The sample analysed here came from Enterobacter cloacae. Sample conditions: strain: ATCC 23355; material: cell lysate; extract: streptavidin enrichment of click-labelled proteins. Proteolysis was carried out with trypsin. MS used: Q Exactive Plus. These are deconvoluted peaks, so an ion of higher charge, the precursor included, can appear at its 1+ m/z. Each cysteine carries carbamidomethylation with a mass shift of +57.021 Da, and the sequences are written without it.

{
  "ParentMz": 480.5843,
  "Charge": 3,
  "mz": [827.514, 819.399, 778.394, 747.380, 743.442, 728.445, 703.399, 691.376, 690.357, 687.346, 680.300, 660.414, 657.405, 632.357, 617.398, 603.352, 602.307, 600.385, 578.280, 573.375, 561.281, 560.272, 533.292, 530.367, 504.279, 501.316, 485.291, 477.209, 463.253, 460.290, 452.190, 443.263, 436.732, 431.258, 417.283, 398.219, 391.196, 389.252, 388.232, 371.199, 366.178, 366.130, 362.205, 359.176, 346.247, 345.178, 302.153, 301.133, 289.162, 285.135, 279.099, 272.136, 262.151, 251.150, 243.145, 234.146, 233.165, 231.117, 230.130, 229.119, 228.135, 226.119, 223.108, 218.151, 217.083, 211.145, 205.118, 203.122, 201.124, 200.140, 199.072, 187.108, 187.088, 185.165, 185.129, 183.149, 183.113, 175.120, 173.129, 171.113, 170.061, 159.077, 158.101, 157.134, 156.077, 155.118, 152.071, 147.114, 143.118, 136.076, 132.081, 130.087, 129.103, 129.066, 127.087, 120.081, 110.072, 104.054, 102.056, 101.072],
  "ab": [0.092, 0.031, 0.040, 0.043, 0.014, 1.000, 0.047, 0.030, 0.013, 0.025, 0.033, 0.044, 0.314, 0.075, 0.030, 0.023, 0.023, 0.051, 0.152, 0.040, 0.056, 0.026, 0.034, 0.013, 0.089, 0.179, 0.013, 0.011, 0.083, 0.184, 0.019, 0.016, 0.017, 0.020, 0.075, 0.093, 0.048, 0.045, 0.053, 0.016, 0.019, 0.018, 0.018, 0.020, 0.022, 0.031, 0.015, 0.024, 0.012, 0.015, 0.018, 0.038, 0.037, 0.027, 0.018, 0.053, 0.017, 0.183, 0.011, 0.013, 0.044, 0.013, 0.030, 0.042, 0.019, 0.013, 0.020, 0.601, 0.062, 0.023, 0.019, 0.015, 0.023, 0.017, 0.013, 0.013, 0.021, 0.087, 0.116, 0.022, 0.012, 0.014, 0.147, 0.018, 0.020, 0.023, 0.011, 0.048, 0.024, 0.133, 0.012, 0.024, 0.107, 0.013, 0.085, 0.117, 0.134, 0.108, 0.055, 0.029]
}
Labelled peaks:
460.29: y4
136.08: imm Y
173.13: a2
129.10: y1-H2O
201.12: b2
102.06: imm E
147.11: y1
389.25: y3
218.15: y2
573.38: y5
130.09: y1-NH3
200.14: y2-H2O
183.11: b2-H2O
443.26: y4-NH3
Possible identities: {"LSYDTEASIAK[+43.0058]AK": "40%"}